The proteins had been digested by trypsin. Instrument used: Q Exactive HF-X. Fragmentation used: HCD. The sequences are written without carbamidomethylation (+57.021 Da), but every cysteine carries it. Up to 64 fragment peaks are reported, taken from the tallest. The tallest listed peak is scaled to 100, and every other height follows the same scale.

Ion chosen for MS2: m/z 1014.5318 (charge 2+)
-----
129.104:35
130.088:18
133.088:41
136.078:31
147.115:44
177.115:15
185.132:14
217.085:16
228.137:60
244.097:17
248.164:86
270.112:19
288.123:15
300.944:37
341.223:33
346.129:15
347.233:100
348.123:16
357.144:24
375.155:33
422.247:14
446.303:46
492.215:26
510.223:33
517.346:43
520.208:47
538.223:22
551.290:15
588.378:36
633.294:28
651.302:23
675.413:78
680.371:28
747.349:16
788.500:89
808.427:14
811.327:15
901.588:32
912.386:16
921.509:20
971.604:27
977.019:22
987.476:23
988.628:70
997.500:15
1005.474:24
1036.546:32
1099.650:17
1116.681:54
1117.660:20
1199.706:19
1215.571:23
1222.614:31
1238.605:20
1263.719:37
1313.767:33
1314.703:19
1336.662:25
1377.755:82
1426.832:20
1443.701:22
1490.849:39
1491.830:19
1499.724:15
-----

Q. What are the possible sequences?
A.
* ATDSYLNM[+15.9949]QSILSAAVVTK: 99%

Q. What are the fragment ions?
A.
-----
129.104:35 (y1-H2O)
130.088:18 (y1-NH3)
133.088:41 (none)
136.078:31 (imm. Y)
147.115:44 (y1)
177.115:15 (none)
185.132:14 (none)
217.085:16 (internal TD)
228.137:60 (internal LN)
244.097:17 (none)
248.164:86 (y2)
270.112:19 (b3-H2O)
288.123:15 (b3)
300.944:37 (none)
341.223:33 (internal AAVV)
346.129:15 (none)
347.233:100 (y3)
348.123:16 (none)
357.144:24 (b4-H2O)
375.155:33 (b4)
422.247:14 (none)
446.303:46 (y4)
492.215:26 (none)
510.223:33 (a5)
517.346:43 (y5)
520.208:47 (b5-H2O)
538.223:22 (b5)
551.290:15 (none)
588.378:36 (y6)
633.294:28 (b6-H2O)
651.302:23 (b6)
675.413:78 (y7)
680.371:28 (y13-H2O^2)
747.349:16 (b7-H2O)
788.500:89 (y8)
808.427:14 (none)
811.327:15 (none)
901.588:32 (y9)
912.386:16 (b8)
921.509:20 (none)
971.604:27 (y10-NH3)
977.019:22 (none)
987.476:23 (none)
988.628:70 (y10)
997.500:15 (none)
1005.474:24 (none)
1036.546:32 (none)
1099.650:17 (y11-NH3)
1116.681:54 (y11)
1117.660:20 (none)
1199.706:19 (none)
1215.571:23 (none)
1222.614:31 (none)
1238.605:20 (none)
1263.719:37 (y12)
1313.767:33 (y13-CH4SO)
1314.703:19 (none)
1336.662:25 (none)
1377.755:82 (y13)
1426.832:20 (none)
1443.701:22 (none)
1490.849:39 (y14)
1491.830:19 (none)
1499.724:15 (none)
-----

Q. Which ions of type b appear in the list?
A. b3, b4, b5, b6 and b8.

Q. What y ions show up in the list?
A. y1, y2, y3, y4, y5, y6, y7, y8, y9, y10, y11, y12, y13 and y14.